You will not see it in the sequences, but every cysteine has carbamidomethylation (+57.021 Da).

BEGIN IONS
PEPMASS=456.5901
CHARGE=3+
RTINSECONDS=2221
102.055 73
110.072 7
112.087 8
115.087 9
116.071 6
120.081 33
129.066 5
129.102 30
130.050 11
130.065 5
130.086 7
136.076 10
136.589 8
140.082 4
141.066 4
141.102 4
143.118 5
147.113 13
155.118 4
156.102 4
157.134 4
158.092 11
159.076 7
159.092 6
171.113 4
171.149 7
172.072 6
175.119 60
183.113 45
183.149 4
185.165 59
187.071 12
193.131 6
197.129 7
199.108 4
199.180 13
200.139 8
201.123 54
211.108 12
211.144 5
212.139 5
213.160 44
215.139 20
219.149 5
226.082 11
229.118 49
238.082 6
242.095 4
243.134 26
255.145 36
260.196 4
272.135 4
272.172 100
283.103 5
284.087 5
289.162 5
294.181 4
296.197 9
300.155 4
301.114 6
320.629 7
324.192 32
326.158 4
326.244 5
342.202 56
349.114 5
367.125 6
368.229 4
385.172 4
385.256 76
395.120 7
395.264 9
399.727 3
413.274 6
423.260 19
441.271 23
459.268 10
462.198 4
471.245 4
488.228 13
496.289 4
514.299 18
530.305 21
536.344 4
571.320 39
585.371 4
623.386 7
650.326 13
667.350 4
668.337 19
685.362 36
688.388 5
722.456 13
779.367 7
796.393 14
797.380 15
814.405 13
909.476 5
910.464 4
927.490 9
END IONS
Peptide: EVIVLENGELPR (99%)
PTMs: none | Precursor mass error: +2.1 ppm | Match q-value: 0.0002 | Protein: Phenylacetate--CoA ligase (Cthe_2792, A3DJ62) | Residues: 413-424 | Species: Acetivibrio thermocellus | Observed mass: 1366.748 Da
Labelled peaks: a1 = 102.06, R-NH3 immonium = 112.09, y2++ = 136.59, y1-NH3 = 158.09, int GE-CO = 159.08, int NG = 172.07, y1 = 175.12, int LP-CO = 183.15, int VI-CO = 185.17, int GE = 187.07, y3++ = 193.13, a2 = 201.12, b2-H2O = 211.11, int LP = 211.14, int VI = 213.16, int LE-CO = 215.14, b2 = 229.12, int LE = 243.13, y2-NH3 = 255.15, y2 = 272.17, int ENG-H2O = 283.10, int GEL = 300.16, int ENG = 301.11, b3-H2O = 324.19, int IVL = 326.24, b3 = 342.20, y3-NH3 = 368.23, y3 = 385.26, a4 = 413.27, b4-H2O = 423.26, b4 = 441.27, y4-H2O = 496.29, y4 = 514.30, b5-H2O = 536.34, y5 = 571.32, y6-H2O = 667.35, y6-NH3 = 668.34, y6 = 685.36, y7-H2O = 796.39, y7-NH3 = 797.38, y7 = 814.41, y8-H2O = 909.48, y8-NH3 = 910.46, y8 = 927.49

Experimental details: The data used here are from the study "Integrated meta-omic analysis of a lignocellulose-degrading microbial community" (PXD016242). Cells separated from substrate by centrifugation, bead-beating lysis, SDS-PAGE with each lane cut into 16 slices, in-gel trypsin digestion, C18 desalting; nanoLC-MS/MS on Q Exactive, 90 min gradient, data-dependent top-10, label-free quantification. Sample details: organism: SEM1b microbial consortium (Ruminiclostridium thermocellum, Coprothermobacter proteolyticus, Methanothermobacter thermautotrophicus and others); material: cells from culture; medium: spruce cellulose medium; time: 23 h. Enzyme used for proteolysis: trypsin. Run on Q Exactive, fragmented with HCD.